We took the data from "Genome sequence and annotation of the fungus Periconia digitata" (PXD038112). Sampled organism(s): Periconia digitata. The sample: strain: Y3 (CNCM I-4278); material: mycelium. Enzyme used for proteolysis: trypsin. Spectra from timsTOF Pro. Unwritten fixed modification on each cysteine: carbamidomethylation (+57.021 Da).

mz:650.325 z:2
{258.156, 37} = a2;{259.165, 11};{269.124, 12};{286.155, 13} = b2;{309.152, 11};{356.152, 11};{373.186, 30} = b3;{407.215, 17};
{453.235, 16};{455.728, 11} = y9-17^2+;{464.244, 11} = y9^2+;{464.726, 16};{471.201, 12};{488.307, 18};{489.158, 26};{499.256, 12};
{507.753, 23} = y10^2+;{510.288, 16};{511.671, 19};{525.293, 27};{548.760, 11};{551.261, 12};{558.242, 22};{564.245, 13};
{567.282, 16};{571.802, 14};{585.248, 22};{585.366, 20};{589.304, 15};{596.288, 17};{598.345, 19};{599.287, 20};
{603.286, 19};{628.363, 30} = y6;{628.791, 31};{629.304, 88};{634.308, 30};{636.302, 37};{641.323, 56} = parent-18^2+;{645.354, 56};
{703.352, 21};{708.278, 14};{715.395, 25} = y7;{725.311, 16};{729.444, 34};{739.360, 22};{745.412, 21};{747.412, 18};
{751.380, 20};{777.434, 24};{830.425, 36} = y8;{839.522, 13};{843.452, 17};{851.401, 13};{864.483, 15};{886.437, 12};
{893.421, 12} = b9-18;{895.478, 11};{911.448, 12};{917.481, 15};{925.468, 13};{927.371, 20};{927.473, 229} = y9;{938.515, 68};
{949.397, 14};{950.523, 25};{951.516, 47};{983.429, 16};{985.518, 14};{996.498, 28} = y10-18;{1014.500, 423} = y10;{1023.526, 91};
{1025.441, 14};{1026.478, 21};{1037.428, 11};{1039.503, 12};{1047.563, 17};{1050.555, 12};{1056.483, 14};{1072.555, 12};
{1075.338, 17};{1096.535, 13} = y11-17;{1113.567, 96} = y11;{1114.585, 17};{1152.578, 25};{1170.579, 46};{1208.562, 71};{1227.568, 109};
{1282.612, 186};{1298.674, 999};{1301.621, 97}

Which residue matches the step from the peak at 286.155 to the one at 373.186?
Gap 87.031: serine (S), residue mass 87.032.

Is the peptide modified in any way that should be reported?
No, none to report.

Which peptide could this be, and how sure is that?
WVSPDSPAALEK [0.99]

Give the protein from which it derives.
SSD domain-containing protein (PDIGIT_LOCUS5064, A0A9W4XNZ5), residues 399 to 410.

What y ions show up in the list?
y6, y7, y8, y9, y10 and y11.